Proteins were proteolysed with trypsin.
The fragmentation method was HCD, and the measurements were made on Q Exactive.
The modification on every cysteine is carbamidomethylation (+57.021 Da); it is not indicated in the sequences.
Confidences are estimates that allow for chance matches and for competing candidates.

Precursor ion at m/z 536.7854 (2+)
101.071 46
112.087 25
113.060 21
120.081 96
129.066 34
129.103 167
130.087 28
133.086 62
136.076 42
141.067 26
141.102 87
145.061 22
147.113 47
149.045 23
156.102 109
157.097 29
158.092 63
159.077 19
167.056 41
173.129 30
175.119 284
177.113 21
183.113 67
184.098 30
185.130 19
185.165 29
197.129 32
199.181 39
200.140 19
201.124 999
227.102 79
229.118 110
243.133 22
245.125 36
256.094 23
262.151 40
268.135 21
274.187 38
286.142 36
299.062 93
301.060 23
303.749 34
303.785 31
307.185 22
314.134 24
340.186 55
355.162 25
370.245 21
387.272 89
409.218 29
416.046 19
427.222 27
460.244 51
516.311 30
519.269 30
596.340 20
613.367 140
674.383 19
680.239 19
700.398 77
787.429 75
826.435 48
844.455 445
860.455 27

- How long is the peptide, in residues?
  The peptide is 10 residues long.

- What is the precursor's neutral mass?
  The m/z less the proton mass (1.00728), all multiplied by 2, is 1071.556 Da.

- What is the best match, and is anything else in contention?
  DIGSSPELVR, 99%

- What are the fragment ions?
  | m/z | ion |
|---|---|
| 112.087 | imm. R-17 |
| 145.061 | internal-GS |
| 158.092 | y1-17 |
| 175.119 | y1 |
| 201.124 | a2 |
| 227.102 | internal-PE |
| 229.118 | b2 |
| 243.133 | internal-EL |
| 274.187 | y2 |
| 286.142 | b3 |
| 307.185 | y5^2 |
| 314.134 | internal-SPE |
| 340.186 | internal-PEL |
| 355.162 | b4-18 |
| 370.245 | y3-17 |
| 387.272 | y3 |
| 516.311 | y4 |
| 596.340 | y5-17 |
| 613.367 | y5 |
| 700.398 | y6 |
| 787.429 | y7 |
| 826.435 | y8-18 |
| 844.455 | y8 |

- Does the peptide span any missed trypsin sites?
  Missed cleavages: none.